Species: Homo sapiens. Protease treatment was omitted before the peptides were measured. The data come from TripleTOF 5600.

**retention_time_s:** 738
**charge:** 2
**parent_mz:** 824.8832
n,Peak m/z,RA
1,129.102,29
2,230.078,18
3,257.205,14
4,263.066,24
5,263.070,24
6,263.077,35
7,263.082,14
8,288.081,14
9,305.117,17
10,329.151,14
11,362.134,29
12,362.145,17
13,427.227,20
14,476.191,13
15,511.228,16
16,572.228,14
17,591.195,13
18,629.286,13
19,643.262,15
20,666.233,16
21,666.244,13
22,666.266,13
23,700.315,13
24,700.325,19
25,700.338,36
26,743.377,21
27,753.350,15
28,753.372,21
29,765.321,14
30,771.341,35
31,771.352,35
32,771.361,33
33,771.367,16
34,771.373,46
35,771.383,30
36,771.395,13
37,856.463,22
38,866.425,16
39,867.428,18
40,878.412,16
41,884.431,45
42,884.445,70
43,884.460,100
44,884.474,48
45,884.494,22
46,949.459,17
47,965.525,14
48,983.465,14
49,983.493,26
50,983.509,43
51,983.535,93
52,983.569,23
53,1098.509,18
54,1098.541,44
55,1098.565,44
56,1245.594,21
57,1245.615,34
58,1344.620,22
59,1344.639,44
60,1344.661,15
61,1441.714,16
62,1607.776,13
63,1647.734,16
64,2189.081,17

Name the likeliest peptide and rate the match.
KDQQEAALVDM[Oxidation]VNDG (prob. 99%)

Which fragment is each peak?
288.081 y3-NH3, 629.286 b5, 666.244 y6, 700.325 b6, 753.350 b7-H2O, 765.321 y7, 771.361 b7, 866.425 b8-H2O, 867.428 b8-NH3, 884.445 b8, 983.509 b9, 1098.541 b10, 1245.594 b11, 1344.639 b12

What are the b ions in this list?
b5, b6, b7, b8, b9, b10, b11 and b12.

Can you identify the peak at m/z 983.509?
m/z 983.509 is b9: the first 9 residues (KDQQEAALV), charge 1+.

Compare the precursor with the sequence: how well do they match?
The error is +6.6 ppm relative to the theoretical m/z of 824.8778.

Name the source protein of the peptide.
Glutathione S-transferase P (GSTP1, P09211), residues 82 to 96.